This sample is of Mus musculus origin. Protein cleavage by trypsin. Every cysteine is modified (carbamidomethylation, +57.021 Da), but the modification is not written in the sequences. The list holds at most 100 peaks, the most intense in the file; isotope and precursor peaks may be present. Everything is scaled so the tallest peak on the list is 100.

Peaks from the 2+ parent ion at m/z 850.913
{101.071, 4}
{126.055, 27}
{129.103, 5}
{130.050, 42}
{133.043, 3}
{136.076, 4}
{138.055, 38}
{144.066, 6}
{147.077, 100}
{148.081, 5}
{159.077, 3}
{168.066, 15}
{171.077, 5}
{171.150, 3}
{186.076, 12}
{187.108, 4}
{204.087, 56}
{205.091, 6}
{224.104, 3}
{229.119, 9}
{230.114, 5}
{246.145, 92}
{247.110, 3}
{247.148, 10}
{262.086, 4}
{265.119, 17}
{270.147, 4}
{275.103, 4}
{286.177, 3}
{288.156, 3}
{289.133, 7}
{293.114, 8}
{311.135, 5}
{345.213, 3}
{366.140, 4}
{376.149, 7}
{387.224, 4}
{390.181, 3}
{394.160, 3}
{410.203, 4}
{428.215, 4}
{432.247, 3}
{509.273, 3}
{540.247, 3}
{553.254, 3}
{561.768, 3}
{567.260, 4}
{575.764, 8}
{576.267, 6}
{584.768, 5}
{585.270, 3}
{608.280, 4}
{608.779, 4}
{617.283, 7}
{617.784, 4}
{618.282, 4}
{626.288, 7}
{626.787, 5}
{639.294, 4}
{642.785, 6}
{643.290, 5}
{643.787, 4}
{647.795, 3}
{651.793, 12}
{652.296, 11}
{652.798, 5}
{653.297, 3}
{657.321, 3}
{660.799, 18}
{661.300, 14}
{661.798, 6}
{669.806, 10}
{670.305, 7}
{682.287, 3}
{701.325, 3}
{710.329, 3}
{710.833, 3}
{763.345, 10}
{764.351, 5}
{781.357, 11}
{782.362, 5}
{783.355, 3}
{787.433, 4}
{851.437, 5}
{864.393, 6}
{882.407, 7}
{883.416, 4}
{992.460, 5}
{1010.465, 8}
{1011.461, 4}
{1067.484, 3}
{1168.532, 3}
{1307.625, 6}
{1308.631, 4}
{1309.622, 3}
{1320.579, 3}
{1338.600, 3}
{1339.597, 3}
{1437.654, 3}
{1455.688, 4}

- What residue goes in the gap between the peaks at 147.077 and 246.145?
  The two peaks differ by 99.068; this matches valine (V), residue mass 99.068.

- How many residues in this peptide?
  Residues: 15.

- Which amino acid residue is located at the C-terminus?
  Q (glutamine).

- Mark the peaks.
  101.071 -> immonium Q | 130.050 -> y1-NH3 | 133.043 -> immonium C(cam) | 136.076 -> immonium Y | 147.077 -> y1 | 148.081 -> y1+i | 159.077 -> int. GT | 187.108 -> int. SV | 229.119 -> y2-NH3 | 230.114 -> int. TQ | 246.145 -> y2 | 247.148 -> y2+i | 262.086 -> int. TC | 265.119 -> a2 | 270.147 -> int. TSV-H2O | 275.103 -> b2-H2O | 286.177 -> int. SVV | 288.156 -> int. TSV | 289.133 -> int. CK | 293.114 -> b2 | 345.213 -> y3 | 376.149 -> b3-H2O | 387.224 -> int. TSVV | 390.181 -> int. TCK | 394.160 -> b3 | 432.247 -> y4 | 575.764 -> b10-H2O^2 | 576.267 -> b10-H2O^2+i | 584.768 -> b10^2 | 585.270 -> b10^2+i | 626.288 -> b11-H2O^2 | 626.787 -> b11-H2O^2+i | 669.806 -> b12-H2O^2 | 670.305 -> b12-H2O^2+i | 682.287 -> b5 | 763.345 -> b6-H2O | 764.351 -> b6-H2O+i | 781.357 -> b6 | 782.362 -> b6+i | 864.393 -> b7-H2O | 882.407 -> b7 | 883.416 -> b7+i | 992.460 -> b8-H2O | 1010.465 -> b8 | 1011.461 -> b8+i | 1067.484 -> b9 | 1168.532 -> b10 | 1338.600 -> b12-H2O | 1339.597 -> b12-H2O+i | 1455.688 -> b13

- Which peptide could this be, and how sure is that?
  EYTCKVTQGTTSVVQ, confident

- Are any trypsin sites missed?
  The chain stayed uncut after K5, which makes 1.